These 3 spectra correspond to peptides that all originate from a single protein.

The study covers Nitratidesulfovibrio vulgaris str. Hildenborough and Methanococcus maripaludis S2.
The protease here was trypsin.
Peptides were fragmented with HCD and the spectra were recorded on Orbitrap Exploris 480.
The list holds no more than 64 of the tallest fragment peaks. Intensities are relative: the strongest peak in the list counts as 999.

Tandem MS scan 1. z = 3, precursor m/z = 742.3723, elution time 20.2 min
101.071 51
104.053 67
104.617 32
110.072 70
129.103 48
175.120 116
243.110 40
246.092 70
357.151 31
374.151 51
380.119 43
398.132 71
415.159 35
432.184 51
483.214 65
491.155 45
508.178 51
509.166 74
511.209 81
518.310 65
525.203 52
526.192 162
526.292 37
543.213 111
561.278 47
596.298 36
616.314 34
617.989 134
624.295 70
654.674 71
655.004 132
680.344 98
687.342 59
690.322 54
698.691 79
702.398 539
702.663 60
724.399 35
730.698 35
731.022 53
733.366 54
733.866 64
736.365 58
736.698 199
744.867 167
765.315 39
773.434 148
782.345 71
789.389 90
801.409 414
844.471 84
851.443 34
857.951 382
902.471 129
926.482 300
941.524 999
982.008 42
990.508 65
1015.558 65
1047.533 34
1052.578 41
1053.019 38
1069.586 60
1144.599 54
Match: MNQHLLEQFGTTHERVER (confident)
Matched peaks: imm Q = 101.071; imm M = 104.053; imm H = 110.072; y1 = 175.120; b2 = 246.092; b3 = 374.151; a4 = 483.214; b4 = 511.209; a5 = 596.298; y10^2 = 616.314; y15^3 = 617.989; b5 = 624.295; y11^2 = 680.344; y17^3 = 698.691; precursor-H2O^3 = 736.365; precursor-NH3^3 = 736.698; y12^2 = 744.867; y13^2 = 801.409; y14^2 = 857.951; y7 = 926.482; y16^2 = 990.508; y17^2 = 1047.533
Another precursor seems to contribute: GEGGNQPAAPSPFVR/2 at m/z 742.37, with b5 = 415.159; y4 = 518.310; y6 = 702.398; y7 = 773.434; b9 = 782.345; y8 = 844.471; y9 = 941.524; y10 = 1069.586

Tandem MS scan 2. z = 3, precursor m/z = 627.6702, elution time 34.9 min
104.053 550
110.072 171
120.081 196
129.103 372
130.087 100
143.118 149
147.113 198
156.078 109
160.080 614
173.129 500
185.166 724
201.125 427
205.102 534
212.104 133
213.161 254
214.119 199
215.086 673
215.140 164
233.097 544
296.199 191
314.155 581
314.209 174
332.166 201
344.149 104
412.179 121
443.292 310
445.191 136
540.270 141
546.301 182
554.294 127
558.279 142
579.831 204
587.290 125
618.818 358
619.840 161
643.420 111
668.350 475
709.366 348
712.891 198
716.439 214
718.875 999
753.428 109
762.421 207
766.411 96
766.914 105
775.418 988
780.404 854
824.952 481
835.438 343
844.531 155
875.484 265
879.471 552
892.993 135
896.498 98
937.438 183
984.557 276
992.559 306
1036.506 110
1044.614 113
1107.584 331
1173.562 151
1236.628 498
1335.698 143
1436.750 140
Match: MTVLTVEDLVAYRQDK (confident)
Matched peaks: imm M = 104.053; y1-H2O = 129.103; y1-NH3 = 130.087; y1 = 147.113; internal-TV-CO = 173.129; internal-VL-CO = 185.166; internal-TV = 201.125; a2 = 205.102; internal-VL = 213.161; b2-H2O = 215.086; internal-LT = 215.140; b2 = 233.097; internal-TVL-H2O = 296.199; b3-H2O = 314.155; internal-TVL = 314.209; b3 = 332.166; internal-VED = 344.149; b5 = 546.301; y9^2 = 554.294; y10^2 = 618.818; y11^2 = 668.350; y5 = 709.366; y12^2 = 718.875; y13-H2O^2 = 766.411; y13-NH3^2 = 766.914; y13^2 = 775.418; y6 = 780.404; y14^2 = 824.952; y15^2 = 875.484; y7 = 879.471; y8 = 992.559; y9 = 1107.584; y10 = 1236.628; b12 = 1335.698; y12 = 1436.750

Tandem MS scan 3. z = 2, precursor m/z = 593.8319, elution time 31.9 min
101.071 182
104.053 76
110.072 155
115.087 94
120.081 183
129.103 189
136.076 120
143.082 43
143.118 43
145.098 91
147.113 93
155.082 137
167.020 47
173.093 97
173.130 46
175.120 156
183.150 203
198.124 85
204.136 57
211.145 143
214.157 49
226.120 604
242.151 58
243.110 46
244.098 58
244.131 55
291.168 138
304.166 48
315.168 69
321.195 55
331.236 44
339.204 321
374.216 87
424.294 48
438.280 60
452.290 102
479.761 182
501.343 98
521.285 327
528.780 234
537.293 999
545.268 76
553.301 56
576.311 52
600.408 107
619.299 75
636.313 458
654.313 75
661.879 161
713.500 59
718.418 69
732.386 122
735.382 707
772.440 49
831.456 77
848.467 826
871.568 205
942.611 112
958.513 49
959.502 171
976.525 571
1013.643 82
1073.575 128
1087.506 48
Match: LPQLVDFAQR (fairly confident)
Matched peaks: imm Q = 101.071; imm F = 120.081; y1 = 175.120; a2 = 183.150; internal-PQ-CO = 198.124; b2 = 211.145; internal-QL-CO = 214.157; internal-PQ = 226.120; internal-QL = 242.151; b3-H2O = 321.195; b3 = 339.204; y3 = 374.216; a4 = 424.294; b4 = 452.290; y8-H2O^2 = 479.761; y4 = 521.285; y9-NH3^2 = 528.780; y9^2 = 537.293; internal-PQLVD = 553.301; y5 = 636.313; y6 = 735.382; y7 = 848.467; y8-H2O = 958.513; y8-NH3 = 959.502; y8 = 976.525; y9 = 1073.575

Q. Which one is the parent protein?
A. 3,4-dihydroxy-2-butanone 4-phosphate synthase (ribB, Q72B63, Nitratidesulfovibrio vulgaris).

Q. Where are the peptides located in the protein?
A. MNQHLLEQFGTTHERVER (1-18), LPQLVDFAQR (185-194), MTVLTVEDLVAYRQDK (197-212).

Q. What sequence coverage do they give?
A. Coverage = 44/214 residues = 21%.